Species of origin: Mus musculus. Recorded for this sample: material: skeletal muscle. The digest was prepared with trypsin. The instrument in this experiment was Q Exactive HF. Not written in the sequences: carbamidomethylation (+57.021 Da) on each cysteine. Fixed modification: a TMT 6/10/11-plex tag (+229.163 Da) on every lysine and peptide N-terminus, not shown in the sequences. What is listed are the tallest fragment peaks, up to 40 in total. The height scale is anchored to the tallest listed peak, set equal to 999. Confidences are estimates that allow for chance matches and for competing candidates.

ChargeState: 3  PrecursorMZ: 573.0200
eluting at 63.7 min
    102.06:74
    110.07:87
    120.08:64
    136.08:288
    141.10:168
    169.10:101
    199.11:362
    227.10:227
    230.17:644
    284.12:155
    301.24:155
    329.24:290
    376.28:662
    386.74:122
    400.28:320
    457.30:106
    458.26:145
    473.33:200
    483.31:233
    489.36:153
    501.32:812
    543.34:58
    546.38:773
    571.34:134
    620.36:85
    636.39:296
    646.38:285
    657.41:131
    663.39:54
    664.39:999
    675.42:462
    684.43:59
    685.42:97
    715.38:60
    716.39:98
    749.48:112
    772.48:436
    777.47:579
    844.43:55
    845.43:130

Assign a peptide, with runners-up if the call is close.
VATYLPAPEGLK
Match confidence: 90%

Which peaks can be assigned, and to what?
376.28 [y_1]; 489.36 [y_2]; 546.38 [y_3]; 675.42 [y_4]; 772.48 [y_5]; 386.74 [y_5++]; 329.24 [b_1]; 400.28 [b_2]; 501.32 [b_3]; 664.39 [b_4]; 777.47 [b_5]; 657.41 [y_4-H2O]; 483.31 [b_3-H2O]; 646.38 [b_4-H2O]; 301.24 [a_1]; 473.33 [a_3]; 636.39 [a_4]; 749.48 [a_5]; 141.10 [internal PA-CO]; 169.10 [internal PA]; 199.11 [internal PE-CO]; 227.10 [internal PE]; 284.12 [internal PEG]; 102.06 [immonium E]; 136.08 [immonium Y]; 230.17 [intact tag]

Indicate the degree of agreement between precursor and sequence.
Theoretical m/z = 573.0149, thus error = +9.0 ppm.